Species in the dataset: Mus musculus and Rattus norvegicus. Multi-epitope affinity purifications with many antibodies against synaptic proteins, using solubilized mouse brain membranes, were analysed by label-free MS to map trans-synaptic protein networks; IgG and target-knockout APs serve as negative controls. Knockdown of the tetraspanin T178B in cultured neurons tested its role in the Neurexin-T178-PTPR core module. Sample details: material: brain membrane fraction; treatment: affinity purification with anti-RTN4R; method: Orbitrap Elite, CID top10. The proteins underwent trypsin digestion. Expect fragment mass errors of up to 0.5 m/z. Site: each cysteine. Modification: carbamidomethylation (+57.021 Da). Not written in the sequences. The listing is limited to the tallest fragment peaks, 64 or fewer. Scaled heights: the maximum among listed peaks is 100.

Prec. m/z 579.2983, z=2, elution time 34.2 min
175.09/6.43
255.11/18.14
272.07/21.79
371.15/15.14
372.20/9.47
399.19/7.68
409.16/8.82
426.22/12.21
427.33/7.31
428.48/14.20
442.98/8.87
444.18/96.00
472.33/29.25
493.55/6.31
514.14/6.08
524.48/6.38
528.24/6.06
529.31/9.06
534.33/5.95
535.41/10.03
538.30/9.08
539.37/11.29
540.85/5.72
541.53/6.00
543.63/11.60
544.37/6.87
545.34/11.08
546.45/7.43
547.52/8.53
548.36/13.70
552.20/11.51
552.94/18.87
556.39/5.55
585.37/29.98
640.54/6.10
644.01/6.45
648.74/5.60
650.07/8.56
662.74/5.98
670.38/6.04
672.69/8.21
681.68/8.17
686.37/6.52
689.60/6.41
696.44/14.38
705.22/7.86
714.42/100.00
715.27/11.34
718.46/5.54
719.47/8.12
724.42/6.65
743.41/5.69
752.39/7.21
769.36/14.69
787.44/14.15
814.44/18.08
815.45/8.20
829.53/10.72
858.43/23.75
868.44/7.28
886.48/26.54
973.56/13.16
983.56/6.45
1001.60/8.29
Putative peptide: (fo)-RGSDELTVPR (85%)
Formula: C47H80N16O18; Precursor mass error: -1.4 ppm; Backbone bonds with an ion: 8 of 9; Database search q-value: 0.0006; Stretches of unproven order: G2-S3
Fragment ions: 714.42 y6, 444.18 b4, 585.37 y5, 472.33 y4, 886.48 b8, 858.43 a8, 272.07 y2, 371.15 y3, 769.36 b7-H2O, 696.44 y6-H2O, 787.44 b7, 973.56 y9, 426.22 b4-H2O, 715.27 y6 isotope, 829.53 y7, 868.44 b8-H2O, 686.37 b6, 983.56 b9, 175.09 y1